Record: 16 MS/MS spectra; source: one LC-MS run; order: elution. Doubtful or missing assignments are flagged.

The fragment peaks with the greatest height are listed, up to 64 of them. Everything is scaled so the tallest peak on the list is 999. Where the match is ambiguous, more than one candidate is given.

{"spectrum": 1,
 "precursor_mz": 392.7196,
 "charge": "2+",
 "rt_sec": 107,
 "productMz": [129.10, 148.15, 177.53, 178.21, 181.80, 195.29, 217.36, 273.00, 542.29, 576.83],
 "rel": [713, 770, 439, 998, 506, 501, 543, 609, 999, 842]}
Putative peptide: KNPSNPK (low)
Labelled peaks:
129.10: y1-18
542.29: y5

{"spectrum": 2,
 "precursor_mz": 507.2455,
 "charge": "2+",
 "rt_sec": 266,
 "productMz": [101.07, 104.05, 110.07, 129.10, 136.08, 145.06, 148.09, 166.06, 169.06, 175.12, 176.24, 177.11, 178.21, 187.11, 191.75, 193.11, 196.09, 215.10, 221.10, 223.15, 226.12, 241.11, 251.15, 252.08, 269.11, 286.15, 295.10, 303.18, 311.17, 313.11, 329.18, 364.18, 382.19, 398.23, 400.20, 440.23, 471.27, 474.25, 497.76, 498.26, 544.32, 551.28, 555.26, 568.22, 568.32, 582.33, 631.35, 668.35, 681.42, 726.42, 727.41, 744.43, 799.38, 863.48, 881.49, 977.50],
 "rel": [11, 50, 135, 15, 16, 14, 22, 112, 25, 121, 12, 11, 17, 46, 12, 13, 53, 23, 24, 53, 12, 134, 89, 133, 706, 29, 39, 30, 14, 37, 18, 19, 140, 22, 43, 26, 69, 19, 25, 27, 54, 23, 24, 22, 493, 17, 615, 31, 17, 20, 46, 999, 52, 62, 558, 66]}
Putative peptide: DVMLDHQR (high)
Calculated monoisotopic mass: 1012.4760 Da | Intensity explained: 11% | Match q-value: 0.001
Labelled peaks:
101.07: imm. Q
104.05: imm. M
110.07: imm. H
175.12: y1
187.11: a2
215.10: b2
286.15: y2-17
303.18: y2
400.20: y6(2+)
440.23: y3
555.26: y4
668.35: y5
799.38: y6

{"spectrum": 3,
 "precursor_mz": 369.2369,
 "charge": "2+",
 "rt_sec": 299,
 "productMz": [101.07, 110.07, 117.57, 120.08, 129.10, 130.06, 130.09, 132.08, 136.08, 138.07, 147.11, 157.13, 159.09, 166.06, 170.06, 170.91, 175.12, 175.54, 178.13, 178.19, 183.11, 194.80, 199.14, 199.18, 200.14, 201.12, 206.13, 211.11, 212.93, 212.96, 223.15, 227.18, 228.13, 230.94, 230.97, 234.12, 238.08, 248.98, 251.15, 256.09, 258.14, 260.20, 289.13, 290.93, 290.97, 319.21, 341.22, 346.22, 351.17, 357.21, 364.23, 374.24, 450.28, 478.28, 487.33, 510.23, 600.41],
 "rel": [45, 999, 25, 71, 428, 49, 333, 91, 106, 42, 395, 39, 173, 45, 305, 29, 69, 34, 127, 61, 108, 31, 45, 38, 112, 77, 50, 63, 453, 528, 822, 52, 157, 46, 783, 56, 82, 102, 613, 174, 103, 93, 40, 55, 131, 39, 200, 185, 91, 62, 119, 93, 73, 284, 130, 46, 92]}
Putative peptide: HLIGGIK (very high)
Calculated monoisotopic mass: 736.4596 Da | Intensity explained: 53% | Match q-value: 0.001
Labelled peaks:
110.07: imm. H
129.10: y1-18
130.09: y1-17
147.11: y1
199.18: int(LI-28)
223.15: a2
227.18: int(LI)
228.13: int(IGG)
251.15: b2
260.20: y2
341.22: int(LIGG)
346.22: b3-18
357.21: y4-17
364.23: b3
374.24: y4
450.28: a5
478.28: b5
487.33: y5
600.41: y6

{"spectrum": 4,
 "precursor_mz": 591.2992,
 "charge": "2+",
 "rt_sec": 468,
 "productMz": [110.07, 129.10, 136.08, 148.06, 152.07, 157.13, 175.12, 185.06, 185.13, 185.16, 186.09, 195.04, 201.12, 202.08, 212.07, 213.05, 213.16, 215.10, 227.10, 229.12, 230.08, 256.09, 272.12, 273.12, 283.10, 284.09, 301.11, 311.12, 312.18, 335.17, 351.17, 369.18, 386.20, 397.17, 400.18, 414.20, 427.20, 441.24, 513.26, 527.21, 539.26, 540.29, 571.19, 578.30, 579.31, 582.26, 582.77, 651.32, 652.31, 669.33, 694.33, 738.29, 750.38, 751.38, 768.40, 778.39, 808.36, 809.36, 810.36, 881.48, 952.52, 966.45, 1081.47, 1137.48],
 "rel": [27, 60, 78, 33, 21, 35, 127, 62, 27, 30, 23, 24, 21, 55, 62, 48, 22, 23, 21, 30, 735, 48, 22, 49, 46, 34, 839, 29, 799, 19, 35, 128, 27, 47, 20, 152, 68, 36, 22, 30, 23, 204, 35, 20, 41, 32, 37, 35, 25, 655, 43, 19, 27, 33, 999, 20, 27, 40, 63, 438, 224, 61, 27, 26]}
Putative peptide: DNALVELDHR (very high)
Calculated monoisotopic mass: 1180.5836 Da | Intensity explained: 84% | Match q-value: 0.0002
Labelled peaks:
110.07: imm. H
157.13: int(AL-28)
175.12: y1
185.13: int(AL)
185.16: int(LV-28)
186.09: int(NA)
201.12: int(VE-28)
202.08: a2
212.07: b2-18
213.05: b2-17
213.16: int(LV)
229.12: int(VE)
230.08: b2
273.12: a3
283.10: b3-18
284.09: b3-17
301.11: b3
312.18: y2
335.17: y5(2+)
386.20: a4
397.17: b4-17
414.20: b4
427.20: y3
441.24: y7(2+)
513.26: b5
540.29: y4
651.32: y5-18
669.33: y5
750.38: y6-18
751.38: y6-17
768.40: y6
881.48: y7
952.52: y8

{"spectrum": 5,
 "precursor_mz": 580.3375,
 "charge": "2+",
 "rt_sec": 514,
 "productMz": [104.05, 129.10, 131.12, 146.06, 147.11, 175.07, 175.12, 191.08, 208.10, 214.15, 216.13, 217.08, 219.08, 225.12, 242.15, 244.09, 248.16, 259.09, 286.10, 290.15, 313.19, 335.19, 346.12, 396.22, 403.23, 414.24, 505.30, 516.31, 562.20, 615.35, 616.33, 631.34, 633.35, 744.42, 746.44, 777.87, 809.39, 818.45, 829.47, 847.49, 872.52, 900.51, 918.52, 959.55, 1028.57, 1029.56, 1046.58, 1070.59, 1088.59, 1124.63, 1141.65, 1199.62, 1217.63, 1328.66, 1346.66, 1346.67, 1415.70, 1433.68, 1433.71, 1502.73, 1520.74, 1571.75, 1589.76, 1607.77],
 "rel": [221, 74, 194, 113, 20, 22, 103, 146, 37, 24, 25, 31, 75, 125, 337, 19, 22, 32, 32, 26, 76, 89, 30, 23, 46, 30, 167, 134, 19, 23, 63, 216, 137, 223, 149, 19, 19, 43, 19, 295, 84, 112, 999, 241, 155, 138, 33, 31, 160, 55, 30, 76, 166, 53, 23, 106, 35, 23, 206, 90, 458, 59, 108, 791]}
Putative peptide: LQATLQGLSTK (very high)
Calculated monoisotopic mass: 1158.6608 Da | Intensity explained: 40% | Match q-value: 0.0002
Labelled peaks:
129.10: y1-18
147.11: y1
214.15: a2
225.12: b2-17
242.15: b2
248.16: y2
313.19: b3
335.19: y3
396.22: b4-18
414.24: b4
505.30: y5
615.35: y6-18
616.33: y6-17
633.35: y6
746.44: y7
847.49: y8
900.51: y9-18
918.52: y9
1028.57: y10-18
1029.56: y10-17
1046.58: y10

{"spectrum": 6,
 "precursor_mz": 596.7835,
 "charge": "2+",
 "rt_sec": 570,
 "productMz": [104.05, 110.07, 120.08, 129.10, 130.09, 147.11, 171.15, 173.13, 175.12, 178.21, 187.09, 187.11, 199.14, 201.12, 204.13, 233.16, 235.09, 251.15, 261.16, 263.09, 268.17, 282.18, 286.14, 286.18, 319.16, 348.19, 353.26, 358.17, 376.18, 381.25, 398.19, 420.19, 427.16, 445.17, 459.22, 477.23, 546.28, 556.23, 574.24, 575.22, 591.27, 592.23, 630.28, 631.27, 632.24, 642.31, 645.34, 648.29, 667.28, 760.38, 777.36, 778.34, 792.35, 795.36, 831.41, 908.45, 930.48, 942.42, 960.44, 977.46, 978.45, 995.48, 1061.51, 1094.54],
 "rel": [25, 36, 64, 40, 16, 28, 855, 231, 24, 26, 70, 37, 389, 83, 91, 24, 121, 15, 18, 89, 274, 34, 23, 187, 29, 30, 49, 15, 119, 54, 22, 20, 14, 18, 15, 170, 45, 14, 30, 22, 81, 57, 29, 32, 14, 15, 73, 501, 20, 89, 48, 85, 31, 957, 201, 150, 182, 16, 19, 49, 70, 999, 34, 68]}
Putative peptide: MMVADVFSHR (high)
Calculated monoisotopic mass: 1191.5529 Da | Intensity explained: 13% | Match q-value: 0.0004
Labelled peaks:
104.05: imm. M
110.07: imm. H
120.08: imm. F
175.12: y1
235.09: a2
263.09: b2
546.28: y4
645.34: y5
760.38: y6
831.41: y7
930.48: y8
Another precursor seems to contribute: VVSIFGNTGDGK [z=2] - y1 147.11, b2 199.14, y2 204.13, b3 286.18, y3 319.16, y4 376.18, y5 477.23, y6 591.27, y7 648.29, y8 795.36, y9 908.45, y10 995.48, y11 1094.54

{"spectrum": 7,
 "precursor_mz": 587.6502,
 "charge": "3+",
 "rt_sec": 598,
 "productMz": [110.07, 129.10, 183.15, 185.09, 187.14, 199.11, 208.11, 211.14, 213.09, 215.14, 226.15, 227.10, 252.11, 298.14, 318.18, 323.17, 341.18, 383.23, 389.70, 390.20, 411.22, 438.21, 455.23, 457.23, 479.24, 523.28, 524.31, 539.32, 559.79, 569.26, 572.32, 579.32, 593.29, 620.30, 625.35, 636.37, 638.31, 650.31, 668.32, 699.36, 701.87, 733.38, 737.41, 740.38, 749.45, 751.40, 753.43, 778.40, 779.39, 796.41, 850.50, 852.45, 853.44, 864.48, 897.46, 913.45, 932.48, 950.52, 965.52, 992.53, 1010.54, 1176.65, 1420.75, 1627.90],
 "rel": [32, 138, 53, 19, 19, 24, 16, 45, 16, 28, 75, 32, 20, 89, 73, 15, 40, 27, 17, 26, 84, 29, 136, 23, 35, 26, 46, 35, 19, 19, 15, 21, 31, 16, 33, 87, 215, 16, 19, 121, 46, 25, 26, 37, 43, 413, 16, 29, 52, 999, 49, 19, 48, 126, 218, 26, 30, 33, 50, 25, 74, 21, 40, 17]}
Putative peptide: DPKPEAILTPLMHNGK (very high)
Calculated monoisotopic mass: 1759.9291 Da | Intensity explained: 87% | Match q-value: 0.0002
Labelled peaks:
110.07: imm. H
129.10: y1-18
183.15: int(PL-28)
185.09: a2
187.14: int(LT-28)
199.11: int(TP)
211.14: int(PL)
213.09: b2
215.14: int(LT)
226.15: int(PK)
227.10: int(PE)
252.11: int(HN)
298.14: int(PEA)
318.18: y3
323.17: b3-18
341.18: b3
390.20: y7-17(2+)
411.22: int(PEAI)
438.21: y4-17
455.23: y4
479.24: int(PLMH)
523.28: b10-17(2+)
524.31: int(PEAIL)
593.29: int(PLMHN)
620.30: b6-18
625.35: int(PEAILT)
636.37: int(PKPEAI)
638.31: b6
650.31: int(PLMHNG)
699.36: y6
701.87: y13-18(2+)
733.38: b7-18
751.40: b7
779.39: y7-17
796.41: y7
864.48: b8
897.46: y8
965.52: b9
992.53: y9-18
1010.54: y9
1176.65: y11-18
1420.75: y13
1627.90: y15-18

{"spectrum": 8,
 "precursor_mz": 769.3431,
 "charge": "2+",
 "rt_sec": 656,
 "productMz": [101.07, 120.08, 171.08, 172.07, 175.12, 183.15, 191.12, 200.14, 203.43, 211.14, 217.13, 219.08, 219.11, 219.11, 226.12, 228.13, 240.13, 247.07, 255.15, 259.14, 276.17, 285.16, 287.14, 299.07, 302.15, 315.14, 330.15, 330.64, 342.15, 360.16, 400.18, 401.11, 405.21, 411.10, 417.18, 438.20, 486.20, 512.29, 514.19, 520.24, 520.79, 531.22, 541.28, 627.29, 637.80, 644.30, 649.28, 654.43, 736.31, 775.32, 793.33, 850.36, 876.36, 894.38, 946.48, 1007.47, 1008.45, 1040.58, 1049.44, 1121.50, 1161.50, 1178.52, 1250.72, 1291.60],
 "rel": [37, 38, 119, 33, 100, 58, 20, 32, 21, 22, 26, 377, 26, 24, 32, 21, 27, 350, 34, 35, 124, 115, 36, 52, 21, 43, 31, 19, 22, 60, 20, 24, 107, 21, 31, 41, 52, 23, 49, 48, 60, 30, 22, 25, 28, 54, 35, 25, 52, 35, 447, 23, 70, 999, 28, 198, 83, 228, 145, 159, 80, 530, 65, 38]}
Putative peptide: DMLGNITGSEDETR (very high)
Calculated monoisotopic mass: 1536.6726 Da | Intensity explained: 74% | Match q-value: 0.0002
Labelled peaks:
172.07: int(GN)
175.12: y1
200.14: int(NI-28)
219.08: a2
228.13: int(NI)
247.07: b2
259.14: y2-17
276.17: y2
285.16: int(LGN)
302.15: int(MLG)
342.15: b3-18
360.16: b3
405.21: y3
417.18: b4
514.19: b5-17
520.24: y4
531.22: b5
627.29: b6-17
637.80: y12-17(2+)
644.30: b6
649.28: y5
736.31: y6
775.32: y7-18
793.33: y7
876.36: y8-18
894.38: y8
1007.47: y9
1121.50: y10
1161.50: y11-17
1178.52: y11
1291.60: y12

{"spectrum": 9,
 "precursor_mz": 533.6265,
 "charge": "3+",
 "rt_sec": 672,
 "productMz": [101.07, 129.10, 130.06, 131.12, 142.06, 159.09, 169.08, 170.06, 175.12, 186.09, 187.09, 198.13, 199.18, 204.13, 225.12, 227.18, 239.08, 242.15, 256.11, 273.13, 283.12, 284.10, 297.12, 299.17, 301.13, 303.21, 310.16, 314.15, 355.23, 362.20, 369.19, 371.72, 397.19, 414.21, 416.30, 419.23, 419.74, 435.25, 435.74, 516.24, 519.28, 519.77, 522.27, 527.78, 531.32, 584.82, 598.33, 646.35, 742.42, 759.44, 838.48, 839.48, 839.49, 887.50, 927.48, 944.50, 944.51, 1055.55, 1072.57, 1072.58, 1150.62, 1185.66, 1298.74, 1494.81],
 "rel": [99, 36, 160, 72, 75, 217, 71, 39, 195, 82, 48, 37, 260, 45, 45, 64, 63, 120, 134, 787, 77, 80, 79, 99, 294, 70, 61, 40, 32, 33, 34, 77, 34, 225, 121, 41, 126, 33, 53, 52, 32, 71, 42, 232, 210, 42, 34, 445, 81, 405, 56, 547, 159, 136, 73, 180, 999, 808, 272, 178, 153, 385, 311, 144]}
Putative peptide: NWLLQGQLDDIKR (very high)
Calculated monoisotopic mass: 1597.8576 Da | Intensity explained: 71% | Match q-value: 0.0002
Labelled peaks:
101.07: imm. Q
159.09: imm. W
175.12: y1
186.09: int(QG)
199.18: int(LL-28)
227.18: int(LL)
242.15: int(LQ)
273.13: a2
283.12: b2-18
284.10: b2-17
299.17: int(LQG)
301.13: b2
303.21: y2
314.15: int(QGQ)
355.23: int(LLQ)
397.19: b3-17
414.21: b3
416.30: y3
435.25: y7-18(2+)
435.74: y7-17(2+)
527.78: y9-18(2+)
531.32: y4
584.82: y10-17(2+)
646.35: y5
759.44: y6
887.50: y7
927.48: y8-17
944.51: y8
1055.55: y9-17
1072.57: y9
1185.66: y10
1298.74: y11

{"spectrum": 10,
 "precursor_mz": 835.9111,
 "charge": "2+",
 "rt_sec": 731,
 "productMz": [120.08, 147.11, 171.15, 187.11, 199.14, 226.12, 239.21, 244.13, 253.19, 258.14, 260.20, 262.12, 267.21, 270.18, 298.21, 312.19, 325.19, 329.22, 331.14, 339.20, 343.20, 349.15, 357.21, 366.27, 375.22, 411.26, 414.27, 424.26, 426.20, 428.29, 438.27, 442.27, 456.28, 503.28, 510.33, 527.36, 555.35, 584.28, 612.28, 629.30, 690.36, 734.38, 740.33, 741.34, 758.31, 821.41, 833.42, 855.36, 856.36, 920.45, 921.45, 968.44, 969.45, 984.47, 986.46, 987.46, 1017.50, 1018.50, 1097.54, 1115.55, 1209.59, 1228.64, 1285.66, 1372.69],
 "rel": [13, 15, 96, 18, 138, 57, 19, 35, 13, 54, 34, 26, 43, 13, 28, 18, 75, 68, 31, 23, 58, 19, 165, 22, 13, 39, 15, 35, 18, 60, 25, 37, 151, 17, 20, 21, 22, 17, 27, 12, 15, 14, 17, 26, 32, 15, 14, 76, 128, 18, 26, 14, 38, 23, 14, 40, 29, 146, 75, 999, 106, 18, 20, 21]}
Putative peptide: FNSLPQYSPVTFDR (high)
Calculated monoisotopic mass: 1669.8100 Da | Intensity explained: 36% | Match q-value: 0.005
Labelled peaks:
120.08: imm. F
262.12: b2
331.14: b3-18
339.20: int(LPQ)
349.15: b3
734.38: y6
821.41: y7
984.47: y8
1115.55: b10-18
1209.59: y10

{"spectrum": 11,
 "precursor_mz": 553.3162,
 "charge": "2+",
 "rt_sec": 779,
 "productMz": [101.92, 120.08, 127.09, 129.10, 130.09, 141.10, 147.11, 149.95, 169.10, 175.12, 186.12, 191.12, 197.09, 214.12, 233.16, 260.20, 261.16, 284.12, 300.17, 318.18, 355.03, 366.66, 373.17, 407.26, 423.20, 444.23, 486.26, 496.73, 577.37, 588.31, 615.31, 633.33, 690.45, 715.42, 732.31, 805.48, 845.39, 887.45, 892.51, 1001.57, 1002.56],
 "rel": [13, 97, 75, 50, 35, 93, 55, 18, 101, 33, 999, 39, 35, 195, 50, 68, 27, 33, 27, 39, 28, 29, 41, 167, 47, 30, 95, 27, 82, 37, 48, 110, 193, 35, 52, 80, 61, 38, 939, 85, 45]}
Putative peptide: NVSDLGLFIK (very high)
Calculated monoisotopic mass: 1104.6179 Da | Intensity explained: 73% | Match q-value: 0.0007
Labelled peaks:
120.08: imm. F
129.10: y1-18
130.09: y1-17
147.11: y1
186.12: a2
197.09: b2-17
214.12: b2
233.16: int(LF-28)
260.20: y2
261.16: int(LF)
284.12: b3-17
318.18: int(GLF)
373.17: int(SDLG)
407.26: y3
577.37: y5
690.45: y6
805.48: y7
892.51: y8

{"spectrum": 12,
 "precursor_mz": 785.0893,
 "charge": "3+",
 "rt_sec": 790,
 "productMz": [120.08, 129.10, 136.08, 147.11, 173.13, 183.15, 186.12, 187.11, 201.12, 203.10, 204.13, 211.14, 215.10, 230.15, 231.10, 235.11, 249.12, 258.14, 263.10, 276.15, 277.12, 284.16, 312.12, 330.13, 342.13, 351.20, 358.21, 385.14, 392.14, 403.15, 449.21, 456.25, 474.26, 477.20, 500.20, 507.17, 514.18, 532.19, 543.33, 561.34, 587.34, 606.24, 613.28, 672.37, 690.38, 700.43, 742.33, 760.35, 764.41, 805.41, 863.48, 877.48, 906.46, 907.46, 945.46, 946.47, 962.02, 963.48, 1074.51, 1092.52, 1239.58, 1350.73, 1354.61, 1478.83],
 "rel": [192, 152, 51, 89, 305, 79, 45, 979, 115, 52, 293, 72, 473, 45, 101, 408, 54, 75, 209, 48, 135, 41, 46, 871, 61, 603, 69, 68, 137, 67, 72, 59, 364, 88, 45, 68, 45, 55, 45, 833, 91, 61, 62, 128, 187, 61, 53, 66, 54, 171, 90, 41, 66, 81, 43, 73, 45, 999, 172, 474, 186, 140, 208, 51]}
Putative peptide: SLTETELTKPNYLYLLPTEK (high)
Calculated monoisotopic mass: 2352.2464 Da | Intensity explained: 16% | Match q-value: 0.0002
Labelled peaks:
129.10: y1-18
136.08: imm. Y
147.11: y1
173.13: a2
201.12: b2
258.14: y2-18
276.15: y2
284.16: b3-18
456.25: y4-18
474.26: y4
587.34: y5
700.43: y6
863.48: y7
962.02: y16(2+)
1350.73: y11
1478.83: y12

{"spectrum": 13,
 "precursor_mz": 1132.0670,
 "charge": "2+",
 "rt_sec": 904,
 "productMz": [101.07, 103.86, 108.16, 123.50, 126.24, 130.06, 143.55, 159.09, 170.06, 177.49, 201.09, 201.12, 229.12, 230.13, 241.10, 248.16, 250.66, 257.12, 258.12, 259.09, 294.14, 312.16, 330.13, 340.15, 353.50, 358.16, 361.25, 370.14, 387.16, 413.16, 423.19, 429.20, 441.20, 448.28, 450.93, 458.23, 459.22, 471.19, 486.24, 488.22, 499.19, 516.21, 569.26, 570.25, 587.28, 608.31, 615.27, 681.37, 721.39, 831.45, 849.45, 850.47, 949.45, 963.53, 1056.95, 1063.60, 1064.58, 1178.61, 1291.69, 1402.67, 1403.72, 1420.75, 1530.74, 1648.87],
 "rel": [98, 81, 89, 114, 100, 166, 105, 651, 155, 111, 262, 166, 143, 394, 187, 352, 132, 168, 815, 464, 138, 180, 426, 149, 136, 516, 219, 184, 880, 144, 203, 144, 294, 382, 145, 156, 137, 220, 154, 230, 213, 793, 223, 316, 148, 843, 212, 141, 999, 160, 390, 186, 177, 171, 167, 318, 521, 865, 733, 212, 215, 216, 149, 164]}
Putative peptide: WAEEVTQQLDTLQLC[Carbamidomethyl]SLTK (very high)
Calculated monoisotopic mass: 2262.1202 Da | Intensity explained: 67% | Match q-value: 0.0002
Labelled peaks:
101.07: imm. Q
159.09: imm. W
201.09: int(AE)
201.12: int(VT)
229.12: int(EV)
230.13: a2
248.16: y2
257.12: int(QQ)
258.12: b2
259.09: int(EE)
330.13: int(AEE)
340.15: int(EEV-18)
358.16: int(EEV)
361.25: y3
387.16: b3
429.20: int(AEEV)
448.28: y4
458.23: int(EVTQ)
488.22: a4
516.21: b4
587.28: a5
608.31: y5
615.27: b5
721.39: y6
831.45: y7-18
849.45: y7
1063.60: y9
1178.61: y10
1291.69: y11
1648.87: y14

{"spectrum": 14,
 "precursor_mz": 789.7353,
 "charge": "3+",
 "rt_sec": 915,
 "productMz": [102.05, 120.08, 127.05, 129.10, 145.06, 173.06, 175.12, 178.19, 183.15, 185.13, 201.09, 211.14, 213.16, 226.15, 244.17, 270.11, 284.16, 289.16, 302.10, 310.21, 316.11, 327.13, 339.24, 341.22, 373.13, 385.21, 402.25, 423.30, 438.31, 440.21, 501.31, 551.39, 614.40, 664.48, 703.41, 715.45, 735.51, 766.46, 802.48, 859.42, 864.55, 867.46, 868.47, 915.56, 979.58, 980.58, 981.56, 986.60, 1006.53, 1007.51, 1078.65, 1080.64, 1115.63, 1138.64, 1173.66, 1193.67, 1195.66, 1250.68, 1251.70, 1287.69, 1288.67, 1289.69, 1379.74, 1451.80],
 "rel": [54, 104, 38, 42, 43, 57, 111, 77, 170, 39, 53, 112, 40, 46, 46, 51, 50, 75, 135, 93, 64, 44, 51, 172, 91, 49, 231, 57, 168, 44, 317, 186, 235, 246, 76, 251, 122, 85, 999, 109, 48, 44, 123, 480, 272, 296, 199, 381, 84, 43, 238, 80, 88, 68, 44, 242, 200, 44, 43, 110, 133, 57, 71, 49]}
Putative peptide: KYEPIFLDIFQNPYEEPPK (low)
Labelled peaks:
102.05: imm. E
120.08: imm. F
129.10: y1-18
226.15: y2-18
244.17: y2
341.22: y3
859.42: y7
1006.53: b8

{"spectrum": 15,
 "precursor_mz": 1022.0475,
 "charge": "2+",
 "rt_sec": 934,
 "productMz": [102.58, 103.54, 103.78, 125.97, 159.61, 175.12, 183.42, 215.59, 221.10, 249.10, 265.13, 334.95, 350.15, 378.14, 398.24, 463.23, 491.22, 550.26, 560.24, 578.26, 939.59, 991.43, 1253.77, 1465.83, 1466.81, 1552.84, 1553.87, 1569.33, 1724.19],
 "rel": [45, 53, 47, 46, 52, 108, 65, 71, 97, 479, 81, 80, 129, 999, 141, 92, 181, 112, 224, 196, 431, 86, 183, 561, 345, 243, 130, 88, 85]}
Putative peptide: [Gln->pyro-Glu]-QHELSPDSNLPVQLLTIR (high)
Calculated monoisotopic mass: 2042.0797 Da | Intensity explained: 74% | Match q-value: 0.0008
Labelled peaks:
175.12: y1
221.10: a2
249.10: b2
350.15: a3
378.14: b3
463.23: a4
491.22: b4
550.26: a5
560.24: b5-18
578.26: b5
939.59: y8
1253.77: y11
1465.83: y13
1552.84: y14

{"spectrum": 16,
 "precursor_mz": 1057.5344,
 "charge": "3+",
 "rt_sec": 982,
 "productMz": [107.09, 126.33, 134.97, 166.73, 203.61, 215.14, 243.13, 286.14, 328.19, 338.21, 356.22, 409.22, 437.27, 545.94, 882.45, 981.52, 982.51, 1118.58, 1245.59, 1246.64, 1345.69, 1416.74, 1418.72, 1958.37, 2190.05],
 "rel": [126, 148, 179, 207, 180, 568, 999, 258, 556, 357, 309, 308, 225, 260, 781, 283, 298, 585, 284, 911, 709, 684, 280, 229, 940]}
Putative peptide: EILVDLGLEPSEADC[Carbamidomethyl]IAVQHVC[Carbamidomethyl]TIVSFR (high)
Calculated monoisotopic mass: 3169.5788 Da | Intensity explained: 77% | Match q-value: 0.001
Labelled peaks:
215.14: a2
243.13: b2
286.14: int(DLG)
328.19: int(LVD)
338.21: b3-18
356.22: b3
409.22: y3
882.45: y7
981.52: y8
1118.58: y9
1246.64: y10
1345.69: y11
1416.74: y12
2190.05: b20

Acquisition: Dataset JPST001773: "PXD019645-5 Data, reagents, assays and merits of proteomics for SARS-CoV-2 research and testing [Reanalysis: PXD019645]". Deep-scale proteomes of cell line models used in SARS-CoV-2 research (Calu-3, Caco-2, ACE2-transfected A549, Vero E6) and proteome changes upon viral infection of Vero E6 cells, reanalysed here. Proteolysis: trypsin. Acquisition was done on Orbitrap Fusion Lumos.